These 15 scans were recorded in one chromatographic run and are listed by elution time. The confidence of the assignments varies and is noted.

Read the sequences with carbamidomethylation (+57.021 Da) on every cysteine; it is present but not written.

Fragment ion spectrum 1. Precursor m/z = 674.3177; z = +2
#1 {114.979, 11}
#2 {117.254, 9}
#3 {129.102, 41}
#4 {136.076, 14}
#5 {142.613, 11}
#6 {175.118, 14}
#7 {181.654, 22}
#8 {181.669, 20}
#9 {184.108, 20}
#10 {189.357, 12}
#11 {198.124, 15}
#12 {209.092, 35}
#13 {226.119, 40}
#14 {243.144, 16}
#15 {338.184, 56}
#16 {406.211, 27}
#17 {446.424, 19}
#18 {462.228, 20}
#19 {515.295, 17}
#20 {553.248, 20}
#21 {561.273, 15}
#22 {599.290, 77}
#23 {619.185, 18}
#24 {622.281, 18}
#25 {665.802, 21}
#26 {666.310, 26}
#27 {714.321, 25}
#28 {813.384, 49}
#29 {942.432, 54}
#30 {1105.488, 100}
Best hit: NKYEVDHETGR
Assignment confidence: firm, 99%
Bonds covered: 7 of 10
Precursor neutral mass: 1346.621 Da
Order not shown by the fragments: N1-K2, E8-G10
Assignments:
| m/z | ion |
|---|---|
| 136.076 | immonium Y |
| 175.118 | y1+ |
| 226.119 | b2-NH3+ |
| 243.144 | b2+ |
| 406.211 | b3+ |
| 462.228 | y4+ |
| 553.248 | y9++ |
| 599.290 | y5+ |
| 665.802 | precursor-NH3++ |
| 714.321 | y6+ |
| 813.384 | y7+ |
| 942.432 | y8+ |
| 1105.488 | y9+ |

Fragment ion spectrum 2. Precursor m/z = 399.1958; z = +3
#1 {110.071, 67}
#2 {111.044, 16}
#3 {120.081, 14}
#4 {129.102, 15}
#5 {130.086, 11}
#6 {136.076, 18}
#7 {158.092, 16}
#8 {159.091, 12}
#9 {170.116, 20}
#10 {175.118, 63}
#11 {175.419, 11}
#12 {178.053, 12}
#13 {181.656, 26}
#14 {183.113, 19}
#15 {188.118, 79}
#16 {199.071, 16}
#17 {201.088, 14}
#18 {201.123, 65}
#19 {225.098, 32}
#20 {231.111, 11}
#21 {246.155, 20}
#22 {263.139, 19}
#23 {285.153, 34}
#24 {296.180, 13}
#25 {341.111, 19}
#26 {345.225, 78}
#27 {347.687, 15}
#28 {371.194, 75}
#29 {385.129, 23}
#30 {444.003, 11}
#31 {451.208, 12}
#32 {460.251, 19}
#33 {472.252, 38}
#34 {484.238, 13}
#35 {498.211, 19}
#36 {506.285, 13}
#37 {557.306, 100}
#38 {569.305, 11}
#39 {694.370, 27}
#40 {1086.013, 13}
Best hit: VESADHPDGLR
Assignment confidence: firm, 99%
Bonds covered: 6 of 10
Precursor neutral mass: 1194.566 Da
Order not shown by the fragments: V1-E2, S3-D5, G9-L10
Assignments:
| m/z | ion |
|---|---|
| 110.071 | immonium H |
| 158.092 | y1-NH3+ |
| 175.118 | y1+ |
| 201.123 | a2+ |
| 345.225 | y3+ |
| 347.687 | y6++ |
| 460.251 | y4+ |
| 484.238 | y9++ |
| 557.306 | y5+ |
| 694.370 | y6+ |

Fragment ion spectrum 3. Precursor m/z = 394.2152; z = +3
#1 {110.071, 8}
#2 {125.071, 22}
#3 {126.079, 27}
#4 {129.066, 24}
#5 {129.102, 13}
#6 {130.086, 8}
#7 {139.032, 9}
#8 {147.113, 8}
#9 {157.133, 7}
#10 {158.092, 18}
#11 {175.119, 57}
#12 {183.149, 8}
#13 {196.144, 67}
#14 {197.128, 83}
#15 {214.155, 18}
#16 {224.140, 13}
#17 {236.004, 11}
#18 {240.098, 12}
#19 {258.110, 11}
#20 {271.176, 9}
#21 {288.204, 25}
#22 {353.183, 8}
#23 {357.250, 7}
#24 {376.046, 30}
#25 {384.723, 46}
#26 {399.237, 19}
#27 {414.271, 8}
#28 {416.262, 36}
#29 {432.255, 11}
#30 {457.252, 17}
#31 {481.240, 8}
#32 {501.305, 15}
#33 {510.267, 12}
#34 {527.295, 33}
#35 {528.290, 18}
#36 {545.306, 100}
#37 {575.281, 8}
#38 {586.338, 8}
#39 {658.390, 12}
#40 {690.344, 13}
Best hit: KHGDLESGPLK
Assignment confidence: good, 90%
Bonds covered: 4 of 10
Precursor neutral mass: 1179.624 Da
Order not shown by the fragments: K1-E6, P9-L10
Assignments:
| m/z | ion |
|---|---|
| 110.071 | immonium H |
| 125.071 | b2-NH3++ |
| 129.102 | y1-H2O+ |
| 130.086 | y1-NH3+ |
| 147.113 | y1+ |
| 357.250 | y3+ |
| 414.271 | y4+ |
| 501.305 | y5+ |

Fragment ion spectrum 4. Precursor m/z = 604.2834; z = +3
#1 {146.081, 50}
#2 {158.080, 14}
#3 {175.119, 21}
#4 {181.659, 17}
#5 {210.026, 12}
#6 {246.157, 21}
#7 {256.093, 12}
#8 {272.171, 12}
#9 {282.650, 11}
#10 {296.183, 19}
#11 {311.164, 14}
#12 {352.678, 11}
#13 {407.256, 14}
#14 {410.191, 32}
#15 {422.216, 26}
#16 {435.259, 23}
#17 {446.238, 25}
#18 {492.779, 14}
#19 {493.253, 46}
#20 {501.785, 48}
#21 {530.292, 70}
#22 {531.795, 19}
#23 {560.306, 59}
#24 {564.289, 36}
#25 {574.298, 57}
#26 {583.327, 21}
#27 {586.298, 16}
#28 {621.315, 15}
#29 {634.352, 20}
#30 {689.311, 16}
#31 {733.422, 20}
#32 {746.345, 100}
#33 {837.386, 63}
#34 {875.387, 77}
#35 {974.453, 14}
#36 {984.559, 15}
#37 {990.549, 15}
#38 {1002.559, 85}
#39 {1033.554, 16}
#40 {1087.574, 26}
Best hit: HAAAAAAGTDVEGDGAAEAR
Assignment confidence: firm, 99%
Bonds covered: 12 of 19
Precursor neutral mass: 1809.828 Da
Order not shown by the fragments: H1-A5, T9-D10, G15-A16, A17-E18
Assignments:
| m/z | ion |
|---|---|
| 175.119 | y1+ |
| 246.157 | y2+ |
| 282.650 | b7++ |
| 311.164 | b8++ |
| 352.678 | b9-H2O++ |
| 410.191 | b10-H2O++ |
| 422.216 | b5+ |
| 446.238 | y4+ |
| 493.253 | b6+ |
| 564.289 | b7+ |
| 574.298 | y6+ |
| 621.315 | b8+ |
| 689.311 | y7+ |
| 746.345 | y8+ |
| 837.386 | b10+ |
| 875.387 | y9+ |
| 974.453 | y10+ |

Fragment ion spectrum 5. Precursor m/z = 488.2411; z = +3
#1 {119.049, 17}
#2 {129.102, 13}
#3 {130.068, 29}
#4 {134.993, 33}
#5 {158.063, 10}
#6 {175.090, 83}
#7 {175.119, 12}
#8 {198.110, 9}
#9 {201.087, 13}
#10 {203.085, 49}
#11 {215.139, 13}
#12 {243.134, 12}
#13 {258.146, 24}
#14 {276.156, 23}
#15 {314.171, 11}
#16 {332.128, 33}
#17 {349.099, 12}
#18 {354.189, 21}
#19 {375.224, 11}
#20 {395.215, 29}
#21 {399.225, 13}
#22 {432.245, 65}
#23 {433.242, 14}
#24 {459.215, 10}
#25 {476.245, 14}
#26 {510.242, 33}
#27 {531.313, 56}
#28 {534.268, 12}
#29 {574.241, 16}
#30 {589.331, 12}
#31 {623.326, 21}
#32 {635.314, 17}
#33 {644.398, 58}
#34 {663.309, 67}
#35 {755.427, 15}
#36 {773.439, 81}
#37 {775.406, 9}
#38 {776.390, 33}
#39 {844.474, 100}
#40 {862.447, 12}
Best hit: RFETELLDHM[Oxidation]R
Assignment confidence: good, 90%
Bonds covered: 6 of 10
Precursor neutral mass: 1461.701 Da
Order not shown by the fragments: R1-T4, H9-M10
Assignments:
| m/z | ion |
|---|---|
| 175.119 | y1+ |
| 395.215 | y3-CH4SO+ |
| 459.215 | y3+ |
| 510.242 | y4-CH4SO+ |
| 534.268 | b4+ |
| 574.241 | y4+ |
| 623.326 | y5-CH4SO+ |
| 635.314 | a5+ |
| 663.309 | b5+ |
| 776.390 | b6+ |
Likely interfering peptide: MAELVGVEK, 2+, precursor 488.26. Ions: b2+ 203.085, y2+ 276.156, b3+ 332.128, y3+ 375.224, y4+ 432.245, y5+ 531.313, y6+ 644.398, y7+ 773.439, y8+ 844.474

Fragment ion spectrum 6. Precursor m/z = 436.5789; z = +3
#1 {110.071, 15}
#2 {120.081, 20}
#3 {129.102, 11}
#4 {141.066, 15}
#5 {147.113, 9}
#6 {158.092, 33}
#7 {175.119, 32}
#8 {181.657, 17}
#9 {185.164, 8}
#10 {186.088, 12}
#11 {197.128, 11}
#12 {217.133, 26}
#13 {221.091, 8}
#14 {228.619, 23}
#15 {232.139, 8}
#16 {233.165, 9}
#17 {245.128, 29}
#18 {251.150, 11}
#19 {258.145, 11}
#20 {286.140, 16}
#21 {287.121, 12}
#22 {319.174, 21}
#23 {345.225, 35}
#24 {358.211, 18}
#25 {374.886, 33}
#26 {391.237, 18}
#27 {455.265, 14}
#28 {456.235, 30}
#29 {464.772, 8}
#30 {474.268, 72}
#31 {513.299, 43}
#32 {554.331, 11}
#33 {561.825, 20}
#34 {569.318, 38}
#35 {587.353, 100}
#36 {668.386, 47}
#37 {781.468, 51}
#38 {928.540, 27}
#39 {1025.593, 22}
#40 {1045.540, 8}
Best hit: NAPPFLVIHGSR
Assignment confidence: firm, 99%
Bonds covered: 9 of 11
Precursor neutral mass: 1306.715 Da
Order not shown by the fragments: N1-A2, G10-S11
Assignments:
| m/z | ion |
|---|---|
| 110.071 | immonium H |
| 120.081 | immonium F |
| 158.092 | a2+ |
| 175.119 | y1+ |
| 186.088 | b2+ |
| 228.619 | y4++ |
| 245.128 | y2-NH3+ |
| 251.150 | IH internal |
| 319.174 | y3+ |
| 358.211 | PFL internal |
| 374.886 | y10+++ |
| 391.237 | y7++ |
| 455.265 | PPFL internal |
| 456.235 | y4+ |
| 464.772 | y8++ |
| 513.299 | y9++ |
| 554.331 | PPFLV internal |
| 561.825 | y10++ |
| 569.318 | y5+ |
| 668.386 | y6+ |
| 781.468 | y7+ |
| 928.540 | y8+ |
| 1025.593 | y9+ |
Likely interfering peptide: DGLLEIGR, 2+, precursor 436.75. Ions: b3+ 286.140, y3+ 345.225, y4+ 474.268, y5+ 587.353

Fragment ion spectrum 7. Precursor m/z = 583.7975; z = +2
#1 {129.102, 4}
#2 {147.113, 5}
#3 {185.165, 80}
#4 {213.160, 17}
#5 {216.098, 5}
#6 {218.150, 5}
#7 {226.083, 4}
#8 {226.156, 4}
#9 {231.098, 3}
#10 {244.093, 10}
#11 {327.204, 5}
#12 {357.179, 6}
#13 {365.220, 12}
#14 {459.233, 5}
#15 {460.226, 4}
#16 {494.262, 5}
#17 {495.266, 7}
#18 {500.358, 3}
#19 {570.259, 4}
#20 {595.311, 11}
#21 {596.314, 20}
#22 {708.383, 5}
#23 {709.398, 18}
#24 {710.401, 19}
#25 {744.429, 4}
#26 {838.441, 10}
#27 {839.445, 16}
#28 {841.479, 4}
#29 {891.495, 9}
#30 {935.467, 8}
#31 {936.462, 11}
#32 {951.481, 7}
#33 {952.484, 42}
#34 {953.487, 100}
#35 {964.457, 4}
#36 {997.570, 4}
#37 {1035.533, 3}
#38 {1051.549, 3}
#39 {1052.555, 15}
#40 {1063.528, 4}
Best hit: M[Oxidation]QFEDILVR
Assignment confidence: good, 90%
Bonds covered: 3 of 8
Precursor neutral mass: 1165.580 Da
Order not shown by the fragments: M1-Q2, E4-D5, I6-R9
Assignments:
| m/z | ion |
|---|---|
| 500.358 | y4+ |
| 744.429 | y6+ |
| 891.495 | y7+ |

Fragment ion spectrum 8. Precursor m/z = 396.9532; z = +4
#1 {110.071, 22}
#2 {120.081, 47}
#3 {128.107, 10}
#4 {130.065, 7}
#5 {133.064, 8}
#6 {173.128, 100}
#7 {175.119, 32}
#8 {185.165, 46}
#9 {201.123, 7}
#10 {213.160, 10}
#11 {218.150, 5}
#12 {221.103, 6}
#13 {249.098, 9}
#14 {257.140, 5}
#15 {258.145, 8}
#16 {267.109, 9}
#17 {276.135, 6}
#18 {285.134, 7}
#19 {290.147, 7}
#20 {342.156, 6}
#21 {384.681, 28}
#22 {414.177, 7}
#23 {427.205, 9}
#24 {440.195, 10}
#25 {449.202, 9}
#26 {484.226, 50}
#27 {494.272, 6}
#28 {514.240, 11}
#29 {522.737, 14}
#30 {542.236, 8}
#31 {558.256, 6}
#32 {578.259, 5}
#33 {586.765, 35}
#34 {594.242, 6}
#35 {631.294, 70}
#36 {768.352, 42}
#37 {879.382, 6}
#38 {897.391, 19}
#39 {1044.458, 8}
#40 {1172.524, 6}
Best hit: IVSIGAFEHFGHDR
Assignment confidence: firm, 99%
Bonds covered: 11 of 13
Precursor neutral mass: 1583.784 Da
Order not shown by the fragments: I1-V2, S3-I4
Assignments:
| m/z | ion |
|---|---|
| 110.071 | immonium H |
| 120.081 | immonium F |
| 173.128 | SI-CO internal |
| 175.119 | y1+ |
| 185.165 | a2+ |
| 201.123 | SI internal |
| 213.160 | b2+ |
| 249.098 | EH-H2O internal |
| 257.140 | HF-CO internal |
| 258.145 | SIG internal |
| 267.109 | EH internal |
| 276.135 | GAF internal |
| 285.134 | HF internal |
| 290.147 | y2+ |
| 342.156 | HFG internal |
| 384.681 | y6++ |
| 414.177 | FEH internal |
| 427.205 | y3+ |
| 440.195 | y7-H2O++ |
| 449.202 | y7++ |
| 484.226 | y4+ |
| 522.737 | y8++ |
| 558.256 | y9++ |
| 586.765 | y10++ |
| 631.294 | y5+ |
| 768.352 | y6+ |
| 879.382 | y7-H2O+ |
| 897.391 | y7+ |
| 1044.458 | y8+ |
| 1172.524 | y10+ |

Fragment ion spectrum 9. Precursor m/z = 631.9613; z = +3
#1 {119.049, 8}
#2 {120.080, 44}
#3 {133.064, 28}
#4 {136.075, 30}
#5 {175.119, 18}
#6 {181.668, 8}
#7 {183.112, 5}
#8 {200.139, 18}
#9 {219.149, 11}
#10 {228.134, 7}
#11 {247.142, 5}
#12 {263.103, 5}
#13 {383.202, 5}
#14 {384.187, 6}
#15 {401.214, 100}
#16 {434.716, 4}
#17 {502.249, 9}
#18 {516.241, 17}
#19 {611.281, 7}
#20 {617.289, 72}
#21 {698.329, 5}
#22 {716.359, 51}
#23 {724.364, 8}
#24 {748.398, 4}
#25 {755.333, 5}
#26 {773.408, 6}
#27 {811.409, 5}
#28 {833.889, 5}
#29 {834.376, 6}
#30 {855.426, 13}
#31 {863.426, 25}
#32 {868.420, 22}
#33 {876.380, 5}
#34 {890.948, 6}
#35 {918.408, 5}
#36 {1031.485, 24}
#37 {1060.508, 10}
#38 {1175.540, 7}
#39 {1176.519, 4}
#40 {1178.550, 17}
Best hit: NLSADFADTGEGGFHLSR
Assignment confidence: good, 90%
Bonds covered: 5 of 17
Precursor neutral mass: 1892.862 Da
Order not shown by the fragments: N1-L2, S3-A7, T9-E11, G12-S17
Assignments:
| m/z | ion |
|---|---|
| 120.080 | immonium F |
| 175.119 | y1+ |
| 200.139 | a2+ |
| 228.134 | b2+ |
| 773.408 | y7+ |
| 833.889 | y16++ |
| 834.376 | b8+ |
| 1060.508 | y10+ |
| 1175.540 | y11+ |
Likely interfering peptide: FDKGYISGYFVTDPER, 3+, precursor 631.97. Ions: b2+ 263.103, y3+ 401.214, y4+ 516.241, b5+ 611.281, y5+ 617.289, y6+ 716.359, b6+ 724.364, y7+ 863.426, b8+ 868.420, b9+ 1031.485, b10+ 1178.550

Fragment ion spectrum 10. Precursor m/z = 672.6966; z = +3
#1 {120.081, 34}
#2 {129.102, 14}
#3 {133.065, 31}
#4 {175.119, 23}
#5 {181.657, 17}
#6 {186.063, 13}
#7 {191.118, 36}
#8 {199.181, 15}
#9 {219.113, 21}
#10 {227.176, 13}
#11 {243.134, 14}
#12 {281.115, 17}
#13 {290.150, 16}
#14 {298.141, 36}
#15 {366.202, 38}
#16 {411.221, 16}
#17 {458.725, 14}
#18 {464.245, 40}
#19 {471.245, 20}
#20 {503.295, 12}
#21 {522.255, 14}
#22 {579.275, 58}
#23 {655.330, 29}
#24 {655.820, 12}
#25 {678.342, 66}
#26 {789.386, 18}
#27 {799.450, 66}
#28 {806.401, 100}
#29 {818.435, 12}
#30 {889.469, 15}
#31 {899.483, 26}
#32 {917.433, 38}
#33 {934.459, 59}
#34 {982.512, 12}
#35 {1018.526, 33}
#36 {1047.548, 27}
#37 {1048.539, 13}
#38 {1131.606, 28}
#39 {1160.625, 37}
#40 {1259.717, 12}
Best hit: AFAEPAGIKIEASDISVAAR
Assignment confidence: firm, 99%
Bonds covered: 11 of 19
Precursor neutral mass: 2015.068 Da
Order not shown by the fragments: A1-F2, P5-I8, D14-I15, S16-A19
Assignments:
| m/z | ion |
|---|---|
| 120.081 | immonium F |
| 175.119 | y1+ |
| 191.118 | a2+ |
| 219.113 | b2+ |
| 290.150 | b3+ |
| 298.141 | AEP internal |
| 366.202 | y7++ |
| 503.295 | y5+ |
| 799.450 | y16++ |
| 818.435 | y8+ |
| 889.469 | y9+ |
| 899.483 | y18++ |
| 1018.526 | y10+ |
| 1131.606 | y11+ |
| 1259.717 | y12+ |

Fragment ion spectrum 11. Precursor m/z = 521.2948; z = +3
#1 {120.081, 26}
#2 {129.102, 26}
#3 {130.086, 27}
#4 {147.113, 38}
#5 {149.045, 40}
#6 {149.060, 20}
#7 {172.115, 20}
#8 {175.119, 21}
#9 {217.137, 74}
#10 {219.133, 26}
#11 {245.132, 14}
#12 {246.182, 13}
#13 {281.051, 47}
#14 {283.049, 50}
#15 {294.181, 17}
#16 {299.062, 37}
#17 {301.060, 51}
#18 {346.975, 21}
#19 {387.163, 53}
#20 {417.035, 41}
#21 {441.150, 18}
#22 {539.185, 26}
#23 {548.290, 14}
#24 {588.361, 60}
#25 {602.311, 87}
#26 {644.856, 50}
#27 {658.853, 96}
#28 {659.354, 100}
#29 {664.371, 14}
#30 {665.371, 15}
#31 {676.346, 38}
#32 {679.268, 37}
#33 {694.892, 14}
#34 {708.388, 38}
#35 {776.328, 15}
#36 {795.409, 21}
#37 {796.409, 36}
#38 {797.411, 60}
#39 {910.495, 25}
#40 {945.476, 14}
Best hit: RDDFRTEILGLVK
Assignment confidence: good, 90%
Bonds covered: 4 of 12
Precursor neutral mass: 1560.863 Da
Order not shown by the fragments: R1-D3, F4-G10
Assignments:
| m/z | ion |
|---|---|
| 120.081 | immonium F |
| 129.102 | y1-H2O+ |
| 130.086 | y1-NH3+ |
| 147.113 | y1+ |
| 246.182 | y2+ |
| 387.163 | b3+ |
| 588.361 | y10++ |
| 602.311 | b10++ |
| 658.853 | b11++ |
| 659.354 | b11++ iso1 |
| 708.388 | b12++ |

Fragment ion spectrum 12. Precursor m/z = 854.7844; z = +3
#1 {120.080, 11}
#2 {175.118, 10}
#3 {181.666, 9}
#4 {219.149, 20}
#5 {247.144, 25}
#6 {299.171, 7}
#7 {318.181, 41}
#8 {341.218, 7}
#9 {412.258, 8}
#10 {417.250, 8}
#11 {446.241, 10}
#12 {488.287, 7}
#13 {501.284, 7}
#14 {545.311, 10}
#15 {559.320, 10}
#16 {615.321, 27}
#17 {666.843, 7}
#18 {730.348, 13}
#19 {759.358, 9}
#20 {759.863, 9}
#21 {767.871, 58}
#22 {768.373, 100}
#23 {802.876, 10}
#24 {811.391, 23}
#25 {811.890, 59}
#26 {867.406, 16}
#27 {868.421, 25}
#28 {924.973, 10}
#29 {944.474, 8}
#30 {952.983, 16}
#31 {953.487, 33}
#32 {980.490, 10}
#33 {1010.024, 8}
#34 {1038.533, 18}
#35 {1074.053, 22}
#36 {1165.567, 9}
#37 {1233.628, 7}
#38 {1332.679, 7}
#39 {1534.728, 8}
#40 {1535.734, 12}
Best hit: FVAVAGIGLLSPGNTGQLHDGGPSAAR
Assignment confidence: firm, 99%
Bonds covered: 14 of 26
Precursor neutral mass: 2561.331 Da
Order not shown by the fragments: F1-V2, G8-L10, P12-T15, G16-Q17, G21-A26
Assignments:
| m/z | ion |
|---|---|
| 120.080 | immonium F |
| 175.118 | y1+ |
| 219.149 | a2+ |
| 247.144 | b2+ |
| 299.171 | GQL internal |
| 318.181 | b3+ |
| 341.218 | VAVA internal |
| 417.250 | b4+ |
| 488.287 | b5+ |
| 545.311 | b6+ |
| 615.321 | y7+ |
| 730.348 | y8+ |
| 759.358 | y16-NH3++ |
| 759.863 | y16-NH3++ iso1 |
| 767.871 | y16++ |
| 768.373 | y16++ iso1 |
| 802.876 | y17-NH3++ |
| 811.391 | y17++ |
| 867.406 | y9+ |
| 944.474 | y20-NH3++ |
| 952.983 | y20++ |
| 953.487 | y20++ iso1 |
| 980.490 | y10+ |
| 1165.567 | y12+ |
| 1534.728 | y16+ |
| 1535.734 | y16+ iso1 |

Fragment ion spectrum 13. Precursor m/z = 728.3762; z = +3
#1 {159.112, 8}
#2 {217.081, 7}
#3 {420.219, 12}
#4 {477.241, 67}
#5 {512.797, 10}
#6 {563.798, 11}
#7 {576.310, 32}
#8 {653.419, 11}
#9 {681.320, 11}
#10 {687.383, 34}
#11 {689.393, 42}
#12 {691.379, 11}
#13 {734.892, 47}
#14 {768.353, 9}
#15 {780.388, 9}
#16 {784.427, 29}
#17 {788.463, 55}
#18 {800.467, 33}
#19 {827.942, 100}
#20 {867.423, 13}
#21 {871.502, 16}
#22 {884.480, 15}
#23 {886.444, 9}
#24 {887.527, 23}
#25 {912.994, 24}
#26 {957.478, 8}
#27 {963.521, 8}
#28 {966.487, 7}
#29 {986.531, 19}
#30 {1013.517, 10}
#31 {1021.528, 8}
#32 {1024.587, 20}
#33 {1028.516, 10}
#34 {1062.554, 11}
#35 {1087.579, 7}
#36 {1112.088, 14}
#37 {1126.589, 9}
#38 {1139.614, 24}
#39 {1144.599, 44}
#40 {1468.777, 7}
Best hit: APFLAAVEDGALAATQFHPEK
Assignment confidence: tentative, 60%
Precursor neutral mass: 2182.107 Da
Assignments:
| m/z | ion |
|---|---|
| 768.353 | y6-NH3+ |
| 886.444 | y7+ |
| 957.478 | y8+ |
| 1028.516 | y9+ |
Likely interfering peptide: KPFQSVIADTGISVSEIDHVVLVGGSTR, 4+, precursor 728.64. Ions: y4+ 420.219, y5+ 477.241, y6+ 576.310, b6+ 687.383, y7+ 689.393, y8+ 788.463, b7+ 800.467, b8+ 871.502, y9+ 887.527, b9+ 986.531, y10+ 1024.587, b10+ 1087.579, y11+ 1139.614, b11+ 1144.599, y14+ 1468.777

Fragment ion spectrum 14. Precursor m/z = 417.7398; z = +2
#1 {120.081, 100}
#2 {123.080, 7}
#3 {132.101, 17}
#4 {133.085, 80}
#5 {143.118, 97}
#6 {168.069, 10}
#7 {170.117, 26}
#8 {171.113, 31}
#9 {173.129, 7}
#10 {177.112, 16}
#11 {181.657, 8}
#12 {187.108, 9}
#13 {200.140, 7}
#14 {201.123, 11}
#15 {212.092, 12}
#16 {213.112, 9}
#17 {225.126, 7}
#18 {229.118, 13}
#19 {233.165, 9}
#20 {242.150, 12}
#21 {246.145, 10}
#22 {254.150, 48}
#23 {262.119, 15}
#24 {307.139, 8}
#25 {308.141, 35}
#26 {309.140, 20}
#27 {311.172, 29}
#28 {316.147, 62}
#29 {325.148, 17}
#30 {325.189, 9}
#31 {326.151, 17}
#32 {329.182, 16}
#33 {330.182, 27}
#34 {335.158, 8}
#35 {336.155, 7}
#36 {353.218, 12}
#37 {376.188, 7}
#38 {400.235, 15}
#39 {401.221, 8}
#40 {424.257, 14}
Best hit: AVASLFNL
Assignment confidence: firm, 99%
Bonds covered: 5 of 7
Precursor neutral mass: 833.465 Da
Order not shown by the fragments: A1-V2, L5-F6
Assignments:
| m/z | ion |
|---|---|
| 120.081 | immonium F |
| 132.101 | y1+ |
| 143.118 | a2+ |
| 171.113 | b2+ |
| 229.118 | y2-NH3+ |
| 242.150 | b3+ |
| 246.145 | y2+ |
| 311.172 | b4-H2O+ |
| 329.182 | b4+ |
| 376.188 | y3-NH3+ |
| 424.257 | b5-H2O+ |

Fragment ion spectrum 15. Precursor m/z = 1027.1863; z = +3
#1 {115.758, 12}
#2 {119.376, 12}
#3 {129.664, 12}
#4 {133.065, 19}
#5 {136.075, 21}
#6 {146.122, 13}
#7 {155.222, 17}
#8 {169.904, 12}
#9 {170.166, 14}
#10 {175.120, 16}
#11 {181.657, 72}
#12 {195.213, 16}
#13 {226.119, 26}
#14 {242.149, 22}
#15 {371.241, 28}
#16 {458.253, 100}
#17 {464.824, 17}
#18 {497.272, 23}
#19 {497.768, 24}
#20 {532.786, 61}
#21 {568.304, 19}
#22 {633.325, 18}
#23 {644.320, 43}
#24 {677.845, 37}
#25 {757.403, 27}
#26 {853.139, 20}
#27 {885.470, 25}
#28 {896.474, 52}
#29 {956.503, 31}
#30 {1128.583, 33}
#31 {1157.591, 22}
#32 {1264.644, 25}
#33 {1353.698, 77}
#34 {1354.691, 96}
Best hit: LPTLLEDNPAAELYADPQTAAQLGEPWR
Assignment confidence: good, 90%
Bonds covered: 10 of 27
Precursor neutral mass: 3078.537 Da
Order not shown by the fragments: L1-N8, P9-E12, L13-D16, P17-Q18, T19-A20, G24-E25, P26-W27
Assignments:
| m/z | ion |
|---|---|
| 136.075 | immonium Y |
| 175.120 | y1+ |
| 226.119 | PQ internal |
| 242.149 | QL internal |
| 458.253 | y3+ |
| 644.320 | y5+ |
| 757.403 | y6+ |
| 885.470 | y7+ |
| 896.474 | b8+ |
| 956.503 | y8+ |
| 1128.583 | y10+ |
| 1264.644 | b12+ |
| 1353.698 | y12+ |
| 1354.691 | y12+ iso1 |

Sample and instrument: The biological source of the sample is Mycobacterium tuberculosis H37Rv. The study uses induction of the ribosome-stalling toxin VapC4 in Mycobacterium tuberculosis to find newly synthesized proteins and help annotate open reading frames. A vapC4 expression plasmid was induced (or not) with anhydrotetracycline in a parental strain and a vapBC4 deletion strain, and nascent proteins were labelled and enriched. Protein cleavage by trypsin. These spectra were measured on Orbitrap Eclipse.